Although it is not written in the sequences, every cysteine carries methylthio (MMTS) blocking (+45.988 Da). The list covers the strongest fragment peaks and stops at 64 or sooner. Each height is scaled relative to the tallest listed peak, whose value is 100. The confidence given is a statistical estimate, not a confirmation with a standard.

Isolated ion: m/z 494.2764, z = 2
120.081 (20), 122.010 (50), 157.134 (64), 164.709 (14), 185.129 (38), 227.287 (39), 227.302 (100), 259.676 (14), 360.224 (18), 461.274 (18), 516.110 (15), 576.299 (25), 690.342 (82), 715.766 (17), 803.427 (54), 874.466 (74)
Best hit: IAINDTGGVK (99%)
Molecular formula: C42H74N12O15
Precursor mass error: -1.4 ppm
Bond coverage: 6 of 9
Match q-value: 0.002
Observed mass: 986.538 Da
Termini: one end was not made by the enzyme
What each peak is:
360.224: y4
461.274: y5
576.299: y6
690.342: y7
803.427: y8
874.466: y9
185.129: b2
157.134: a2

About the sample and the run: Sample from Arabidopsis thaliana. Sample conditions: strain: Col-0; material: seedlings, 7-day-old; extract: streptavidin pull-down of biotinylated proteins, on-bead trypsin digest. Protein digestion was performed with trypsin. Precursors were fragmented using HCD; instrument: Orbitrap Exploris 480.